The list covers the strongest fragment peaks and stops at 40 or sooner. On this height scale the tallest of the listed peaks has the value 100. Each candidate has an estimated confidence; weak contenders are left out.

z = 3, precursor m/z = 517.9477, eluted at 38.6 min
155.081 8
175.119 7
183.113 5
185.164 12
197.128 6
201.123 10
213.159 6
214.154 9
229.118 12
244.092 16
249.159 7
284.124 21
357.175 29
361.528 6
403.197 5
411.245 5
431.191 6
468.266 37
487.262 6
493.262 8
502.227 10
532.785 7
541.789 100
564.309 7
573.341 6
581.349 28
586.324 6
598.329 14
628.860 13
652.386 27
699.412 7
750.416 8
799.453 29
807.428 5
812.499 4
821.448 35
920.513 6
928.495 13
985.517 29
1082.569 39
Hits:
1. LDQLPGEFAIGHVR: 0.99
Elemental formula: C70H110N20O20 | Backbone bonds with an ion: 11 of 13 | Residues the ladder does not order: L1-D2, H12-V13
Ions assigned: 155.081 is int. PG; 175.119 is y1; 201.123 is a2; 229.118 is b2; 244.092 is int. DQ; 284.124 is int. PGE; 357.175 is b3; 411.245 is y3; 431.191 is int. PGEF; 468.266 is y4; 493.262 is y9(2+); 502.227 is int. PGEFA; 532.785 is y10-H2O(2+); 541.789 is y10(2+); 581.349 is y5; 598.329 is y11(2+); 652.386 is y6; 799.453 is y7; 928.495 is y8; 985.517 is y9; 1082.569 is y10

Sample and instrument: Origin (species): Arabidopsis thaliana. Experimental condition: material: cell suspension culture; extract: GSrhino affinity purification, on-bead digest. Proteins were subjected to digestion with trypsin. Recorded on Q Exactive.